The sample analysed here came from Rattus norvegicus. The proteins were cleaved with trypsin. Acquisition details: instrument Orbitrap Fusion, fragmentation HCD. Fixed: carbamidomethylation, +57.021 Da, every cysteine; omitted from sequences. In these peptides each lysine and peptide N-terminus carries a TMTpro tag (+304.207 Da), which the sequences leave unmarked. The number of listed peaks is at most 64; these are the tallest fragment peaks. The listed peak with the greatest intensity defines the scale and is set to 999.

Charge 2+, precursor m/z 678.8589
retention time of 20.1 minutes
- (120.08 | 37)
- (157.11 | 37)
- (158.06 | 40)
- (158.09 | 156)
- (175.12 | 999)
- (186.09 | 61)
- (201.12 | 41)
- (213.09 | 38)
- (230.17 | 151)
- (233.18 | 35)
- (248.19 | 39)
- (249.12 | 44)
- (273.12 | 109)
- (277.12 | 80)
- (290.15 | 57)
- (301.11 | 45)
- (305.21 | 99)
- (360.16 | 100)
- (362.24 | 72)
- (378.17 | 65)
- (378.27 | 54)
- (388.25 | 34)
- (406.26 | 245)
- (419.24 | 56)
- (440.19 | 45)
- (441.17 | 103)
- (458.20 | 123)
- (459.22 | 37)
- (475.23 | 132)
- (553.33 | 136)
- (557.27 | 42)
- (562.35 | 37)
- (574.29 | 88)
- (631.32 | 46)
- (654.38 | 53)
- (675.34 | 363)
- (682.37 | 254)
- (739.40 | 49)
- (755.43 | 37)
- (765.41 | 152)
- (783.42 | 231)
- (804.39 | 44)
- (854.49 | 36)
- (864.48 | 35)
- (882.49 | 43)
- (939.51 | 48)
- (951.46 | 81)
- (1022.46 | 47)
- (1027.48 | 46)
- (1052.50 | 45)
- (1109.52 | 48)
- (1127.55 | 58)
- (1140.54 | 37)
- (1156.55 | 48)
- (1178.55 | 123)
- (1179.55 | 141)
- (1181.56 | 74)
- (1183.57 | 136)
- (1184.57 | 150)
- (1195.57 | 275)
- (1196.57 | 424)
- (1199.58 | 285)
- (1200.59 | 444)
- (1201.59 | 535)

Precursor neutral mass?
The m/z less the proton mass (1.00728), all multiplied by 2, is 1355.703 Da.

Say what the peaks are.
* 175.12 = y1
* 290.15 = y2
* 475.23 = y4
* 574.29 = y5
* 675.34 = y6
* 804.39 = y7
* 951.46 = y8
* 406.26 = b1
* 553.33 = b2
* 682.37 = b3
* 783.42 = b4
* 882.49 = b5
* 939.51 = b6
* 157.11 = y1-H2O
* 158.09 = y1-NH3
* 273.12 = y2-NH3
* 458.20 = y4-NH3
* 557.27 = y5-NH3
* 765.41 = b4-H2O
* 864.48 = b5-H2O
* 378.27 = a1
* 654.38 = a3
* 755.43 = a4
* 854.49 = a5
* 186.09 = internal GQ
* 201.12 = internal TV
* 249.12 = internal FE-CO
* 277.12 = internal FE
* 301.11 = internal GQD
* 360.16 = internal FET-H2O
* 378.17 = internal FET
* 120.08 = imm F
* 305.21 = intact tag

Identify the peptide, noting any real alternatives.
TFETVGQDR, 99%